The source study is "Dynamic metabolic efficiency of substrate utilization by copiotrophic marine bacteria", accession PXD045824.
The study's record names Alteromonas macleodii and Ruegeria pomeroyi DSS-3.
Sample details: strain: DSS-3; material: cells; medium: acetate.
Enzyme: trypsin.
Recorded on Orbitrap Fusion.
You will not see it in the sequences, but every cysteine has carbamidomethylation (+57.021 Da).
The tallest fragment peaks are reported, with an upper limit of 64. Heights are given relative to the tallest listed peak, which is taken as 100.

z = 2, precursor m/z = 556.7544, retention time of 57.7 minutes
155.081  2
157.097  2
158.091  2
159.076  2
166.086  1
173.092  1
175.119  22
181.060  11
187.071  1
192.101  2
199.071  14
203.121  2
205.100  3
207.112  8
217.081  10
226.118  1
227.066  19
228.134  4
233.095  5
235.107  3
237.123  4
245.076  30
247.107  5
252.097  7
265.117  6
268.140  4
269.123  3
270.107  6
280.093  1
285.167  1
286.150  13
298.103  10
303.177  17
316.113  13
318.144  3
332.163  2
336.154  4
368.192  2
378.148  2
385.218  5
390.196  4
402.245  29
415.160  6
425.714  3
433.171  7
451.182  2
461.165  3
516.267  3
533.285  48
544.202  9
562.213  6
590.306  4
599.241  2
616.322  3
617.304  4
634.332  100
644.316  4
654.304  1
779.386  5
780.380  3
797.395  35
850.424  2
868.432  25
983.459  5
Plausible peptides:
* EDAYTMVQR (99%)
Monoisotopic mass: 1111.4968 Da | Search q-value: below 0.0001 | Taxon: Ruegeria pomeroyi | Observed mass: 1111.494 Da | Order not shown by the fragments: none
Assigned peaks: 158.09 [y1-NH3], 159.08 [DA-CO internal], 175.12 [y1], 187.07 [DA internal], 205.10 [TM-CO internal], 207.11 [AY-CO internal], 217.08 [a2], 227.07 [b2-H2O], 228.13 [VQ internal], 233.10 [TM internal], 235.11 [AY internal], 237.12 [YT-CO internal], 245.08 [b2], 247.11 [YT-H2O internal], 265.12 [YT internal], 285.17 [y2-H2O], 286.15 [y2-NH3], 298.10 [b3-H2O], 303.18 [y2], 316.11 [b3], 318.14 [AYT-H2O internal], 332.16 [TMV internal], 336.15 [AYT internal], 385.22 [y3-NH3], 390.20 [y6-H2O++], 402.25 [y3], 425.71 [y7-H2O++], 451.18 [DAYT internal], 461.17 [b4-H2O], 533.29 [y4], 562.21 [b5-H2O], 616.32 [y5-H2O], 617.30 [y5-NH3], 634.33 [y5], 779.39 [y6-H2O], 797.40 [y6], 850.42 [y7-H2O], 868.43 [y7], 983.46 [y8]